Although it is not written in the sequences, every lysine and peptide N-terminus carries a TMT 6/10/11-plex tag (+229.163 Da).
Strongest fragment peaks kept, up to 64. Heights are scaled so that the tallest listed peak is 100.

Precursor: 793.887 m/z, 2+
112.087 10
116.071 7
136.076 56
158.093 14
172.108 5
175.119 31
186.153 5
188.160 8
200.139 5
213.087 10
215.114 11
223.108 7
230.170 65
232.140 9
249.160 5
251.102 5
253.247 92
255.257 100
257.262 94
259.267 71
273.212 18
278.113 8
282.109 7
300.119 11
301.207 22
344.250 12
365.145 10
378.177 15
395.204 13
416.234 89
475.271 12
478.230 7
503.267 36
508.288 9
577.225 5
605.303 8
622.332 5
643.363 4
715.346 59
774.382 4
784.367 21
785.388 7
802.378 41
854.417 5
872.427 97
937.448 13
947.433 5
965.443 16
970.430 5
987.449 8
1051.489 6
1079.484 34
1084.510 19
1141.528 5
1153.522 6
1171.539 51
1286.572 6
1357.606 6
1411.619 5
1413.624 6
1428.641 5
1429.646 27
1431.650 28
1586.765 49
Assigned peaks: R-NH3 immonium = 112.087, Y immonium = 136.076, y1-NH3 = 158.093, y1 = 175.119, int(PD) = 213.087, y2-NH3 = 215.114, int(SY-CO) = 223.108, intact tag = 230.170, y2 = 232.140, int(SY) = 251.102, a1 = 273.212, int(YN) = 278.113, int(DSP-H2O) = 282.109, int(DSP) = 300.119, b1 = 301.207, int(SYN) = 365.145, y3-NH3 = 378.177, y3 = 395.204, b2 = 416.234, a3 = 475.271, int(SYNL) = 478.230, b3 = 503.267, y4 = 508.288, int(PDSYN) = 577.225, y5-NH3 = 605.303, y5 = 622.332, b5 = 715.346, a6 = 774.382, b6-H2O = 784.367, y6 = 785.388, b6 = 802.378, y7-H2O = 854.417, y7 = 872.427, a7 = 937.448, b7-H2O = 947.433, b7 = 965.443, y8-NH3 = 970.430, y8 = 987.449, a8 = 1051.489, b8 = 1079.484, y9 = 1084.510, y10-H2O = 1153.522, y10 = 1171.539, y11 = 1286.572, p = 1586.765
Rank 1: ADSPDSYNLYGR
Confidence: 99%
Modifications: only the fixed ones; Calculated monoisotopic mass: 1585.7575 Da; Bonds covered: 11 of 11; From protein: Cupin type-1 domain-containing protein (KIW84_076090, A0A9D4VX01)

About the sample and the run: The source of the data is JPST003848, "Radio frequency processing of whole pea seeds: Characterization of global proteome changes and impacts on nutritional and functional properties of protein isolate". Source organism: Lathyrus oleraceus subsp. oleraceus. Experimental condition: material: seed protein isolate. The peptides result from digestion with trypsin. Instrument for these spectra: Q Exactive.